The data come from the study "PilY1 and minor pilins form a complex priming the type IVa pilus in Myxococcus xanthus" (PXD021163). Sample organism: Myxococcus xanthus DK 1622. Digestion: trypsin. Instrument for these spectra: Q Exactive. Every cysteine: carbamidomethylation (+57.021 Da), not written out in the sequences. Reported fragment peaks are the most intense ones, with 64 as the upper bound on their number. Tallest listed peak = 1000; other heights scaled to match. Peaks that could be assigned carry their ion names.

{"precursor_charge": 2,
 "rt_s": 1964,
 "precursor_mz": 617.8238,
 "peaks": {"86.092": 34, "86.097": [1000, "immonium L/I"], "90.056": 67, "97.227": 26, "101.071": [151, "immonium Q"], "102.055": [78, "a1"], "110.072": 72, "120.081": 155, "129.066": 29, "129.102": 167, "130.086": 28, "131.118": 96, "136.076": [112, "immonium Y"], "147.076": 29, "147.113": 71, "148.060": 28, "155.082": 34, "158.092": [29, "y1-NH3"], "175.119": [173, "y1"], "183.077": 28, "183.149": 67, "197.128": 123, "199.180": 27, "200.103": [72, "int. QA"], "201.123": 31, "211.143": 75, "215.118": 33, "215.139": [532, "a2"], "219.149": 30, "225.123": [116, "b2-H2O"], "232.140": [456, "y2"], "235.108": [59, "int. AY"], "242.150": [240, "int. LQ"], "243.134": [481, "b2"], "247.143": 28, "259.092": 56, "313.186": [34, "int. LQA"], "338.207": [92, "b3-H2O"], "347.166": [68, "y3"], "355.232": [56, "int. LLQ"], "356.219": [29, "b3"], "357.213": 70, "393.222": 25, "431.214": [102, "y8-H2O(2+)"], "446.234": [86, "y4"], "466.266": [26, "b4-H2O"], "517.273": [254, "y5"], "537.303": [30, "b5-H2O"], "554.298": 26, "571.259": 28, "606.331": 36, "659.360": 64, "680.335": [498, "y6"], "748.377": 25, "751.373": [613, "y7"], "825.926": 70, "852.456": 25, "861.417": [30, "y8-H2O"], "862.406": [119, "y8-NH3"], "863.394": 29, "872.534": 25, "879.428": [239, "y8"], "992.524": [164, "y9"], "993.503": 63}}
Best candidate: ELLQAYAVDGR
Confidence: 99%
Modified residues: none
Monoisotopic mass: 1233.6354 Da
Cleavages seen: 9 of 10
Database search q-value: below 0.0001
Protein: Lipoprotein (MXAN_1162, Q1DD51)
Protein's organism: Myxococcus xanthus
Observed mass: 1233.633 Da
Order not shown by the fragments: E1-L2